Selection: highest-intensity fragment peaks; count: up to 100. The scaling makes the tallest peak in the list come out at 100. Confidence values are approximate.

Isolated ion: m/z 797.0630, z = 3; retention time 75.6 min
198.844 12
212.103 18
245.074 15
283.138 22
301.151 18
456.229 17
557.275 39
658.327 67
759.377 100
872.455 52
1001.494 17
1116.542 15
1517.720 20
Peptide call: GATALVFRGDDGLDELTTTGHSR
P(correct): 0.90
Also possible: none close
Molecular formula: C100H161N31O37; Cleavages seen: 8 of 22
Fragment ions:
* 759.377 = y7
* 658.327 = y6
* 872.455 = y8
* 557.275 = y5
* 283.138 = b4-H2O
* 1517.720 = b15
* 212.103 = b3-H2O
* 301.151 = b4
* 1001.494 = y9
* 456.229 = y4
* 1116.542 = y10

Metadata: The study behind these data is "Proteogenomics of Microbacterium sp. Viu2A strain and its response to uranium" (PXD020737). Sample origin: Microbacterium sp. Sample details: strain: Viu2A. Proteins were digested with trypsin. Instrument used: Q Exactive HF.